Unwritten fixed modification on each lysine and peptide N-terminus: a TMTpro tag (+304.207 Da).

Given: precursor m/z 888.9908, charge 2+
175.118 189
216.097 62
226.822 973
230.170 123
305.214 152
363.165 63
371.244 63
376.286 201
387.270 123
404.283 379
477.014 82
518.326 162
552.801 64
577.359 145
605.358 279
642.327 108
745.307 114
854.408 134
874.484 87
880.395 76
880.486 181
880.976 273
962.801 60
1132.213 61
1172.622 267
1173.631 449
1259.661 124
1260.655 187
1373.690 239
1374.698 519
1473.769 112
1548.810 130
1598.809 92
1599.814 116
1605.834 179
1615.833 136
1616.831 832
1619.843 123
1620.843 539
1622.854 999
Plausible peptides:
- VNSPGGSVTASEVIR [0.90]
Mods: only the fixed ones
Molecular formula: C69[13C]7H130N20[15N]2O26
Monoisotopic mass: 1775.9702 Da
Precursor mass error: -1.8 ppm
Explained intensity: 30%
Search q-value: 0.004
Measured neutral mass: 1775.967 Da
Residues the ladder does not order: P4-S7, V8-E12, V13-I14
Fragment assignments:
* 175.118 = y1
* 387.270 = y3
* 874.484 = y8
* 1172.622 = y12
* 1259.661 = y13
* 1373.690 = y14
* 404.283 = b1
* 518.326 = b2
* 605.358 = b3
* 376.286 = a1
* 577.359 = a3
* 880.486 = prec-NH3(2+)
* 305.214 = cleaved tag
* 1260.655 = y13+i

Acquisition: Proteins were cut into peptides with trypsin. The peptides were measured on Orbitrap Fusion Lumos.